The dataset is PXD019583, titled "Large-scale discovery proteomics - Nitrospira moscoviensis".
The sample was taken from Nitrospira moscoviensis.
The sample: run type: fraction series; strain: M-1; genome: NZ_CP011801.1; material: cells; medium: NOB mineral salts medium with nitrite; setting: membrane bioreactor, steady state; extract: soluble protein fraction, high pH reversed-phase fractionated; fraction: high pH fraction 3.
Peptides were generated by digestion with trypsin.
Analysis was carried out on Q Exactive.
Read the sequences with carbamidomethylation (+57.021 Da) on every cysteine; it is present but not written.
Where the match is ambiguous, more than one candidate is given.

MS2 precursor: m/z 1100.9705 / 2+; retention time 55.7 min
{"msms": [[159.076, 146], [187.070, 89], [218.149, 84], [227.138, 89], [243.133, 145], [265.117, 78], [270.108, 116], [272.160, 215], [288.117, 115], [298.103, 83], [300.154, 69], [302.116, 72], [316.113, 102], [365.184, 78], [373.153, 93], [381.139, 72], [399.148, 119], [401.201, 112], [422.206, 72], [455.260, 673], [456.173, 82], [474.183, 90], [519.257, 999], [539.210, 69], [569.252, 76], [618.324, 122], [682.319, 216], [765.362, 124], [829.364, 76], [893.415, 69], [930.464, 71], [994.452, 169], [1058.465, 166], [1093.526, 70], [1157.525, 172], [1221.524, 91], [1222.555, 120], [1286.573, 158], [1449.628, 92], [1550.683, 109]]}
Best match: SAIEGETYEYTQM[Oxidation]YPGM[Oxidation]AK [0.99]
Modified residues: oxidation on M13 and oxidation on M17; Calculated mass: 2199.9340 Da; Precursor error: -3.4 ppm; Backbone bonds with an ion: 10 of 18; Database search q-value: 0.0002; Protein: Rubrerythrin (rbr, A0A0K2GJA4); Location: 86-104; Neutral mass: 2199.926 Da
Identified fragments:
218.149	y2
365.184	y3
422.206	y4
519.257	y5
682.319	y6
1058.465	y9
1221.524	y10
159.076	b2
272.160	b3
401.201	b4
455.260	y5-CH4SO
618.324	y6-CH4SO
765.362	y7-CH4SO
893.415	y8-CH4SO
1157.525	y10-CH4SO
1286.573	y11-CH4SO
1449.628	y12-CH4SO
1550.683	y13-CH4SO
569.252	b6-H2O
187.070	internal-EG
243.133	internal-IE
265.117	internal-TY
270.108	internal-GET-H2O
288.117	internal-GET
298.103	internal-EGE-H2O
300.154	internal-IEG
302.116	internal-PGM[Oxidation]
316.113	internal-EGE
373.153	internal-PGM[Oxidation]A
456.173	internal-YEY